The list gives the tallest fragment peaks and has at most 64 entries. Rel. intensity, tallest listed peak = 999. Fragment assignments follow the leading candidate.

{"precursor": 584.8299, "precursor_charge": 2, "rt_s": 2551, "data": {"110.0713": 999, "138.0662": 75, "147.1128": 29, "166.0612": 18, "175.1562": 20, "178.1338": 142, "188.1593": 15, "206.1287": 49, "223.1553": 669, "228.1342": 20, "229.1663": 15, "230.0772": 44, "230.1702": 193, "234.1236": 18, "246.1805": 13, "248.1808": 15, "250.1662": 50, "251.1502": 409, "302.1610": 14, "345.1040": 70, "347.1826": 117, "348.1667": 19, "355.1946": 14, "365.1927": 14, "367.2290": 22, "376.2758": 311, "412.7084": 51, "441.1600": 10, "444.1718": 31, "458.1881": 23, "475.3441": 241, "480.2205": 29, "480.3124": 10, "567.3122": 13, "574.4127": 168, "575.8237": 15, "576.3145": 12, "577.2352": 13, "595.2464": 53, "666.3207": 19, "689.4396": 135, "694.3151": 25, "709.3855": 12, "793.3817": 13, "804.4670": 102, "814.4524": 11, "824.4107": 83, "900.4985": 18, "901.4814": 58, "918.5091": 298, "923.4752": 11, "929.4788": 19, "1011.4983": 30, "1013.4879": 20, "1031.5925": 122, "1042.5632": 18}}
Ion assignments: 376.2758 = y1 +K(+229.16), 475.3441 = y2 +V, 574.4127 = y3 +V, 689.4396 = y4 +D, 804.4670 = y5 +D, 918.5091 = y6 +N, 1031.5925 = y7 +L, 251.1502 = b2 +HL, 365.1927 = b3 +N, 480.2205 = b4 +D, 595.2464 = b5 +D, 694.3151 = b6 +V, 793.3817 = b7 +V, 900.4985 = y6-H2O, 901.4814 = y6-NH3, 347.1826 = b3-H2O, 348.1667 = b3-NH3, 577.2352 = b5-H2O, 223.1553 = a2, 666.3207 = a6, 575.8237 = precursor-H2O++, 576.3145 = precursor-NH3++, 228.1342 = internal-LN, 230.0772 = internal-ND, 345.1040 = internal-NDD, 444.1718 = internal-NDDV, 458.1881 = internal-LNDD, 110.0713 = imm. H, 230.1702 = whole tag
First choice: HLNDDVVK(+229.16) [almost certain]
Calculated mass: 1167.6451 Da
Error: +0.1 ppm
Intensity explained: 84%
Cleavages seen: 7 of 7
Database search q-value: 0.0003
From protein: Caveolin-1 (CAV1, Q03135)
Species: Homo sapiens
Order not fixed by the main ion series: none

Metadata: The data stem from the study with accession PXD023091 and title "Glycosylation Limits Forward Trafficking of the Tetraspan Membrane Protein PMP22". Source species: Homo sapiens. The study asks how N-glycosylation and ER quality control factors limit plasma membrane trafficking of PMP22 and its Charcot-Marie-Tooth disease variants. Myc-tagged wild type, glycosylation-deficient N41Q and unstable L16P PMP22 were expressed in HEK293 cells and co-immunoprecipitated with anti-myc beads; interacting proteins were quantified by TMT 6-plex against mock (untagged) controls. The peptides result from digestion with trypsin. Acquired with HCD fragmentation.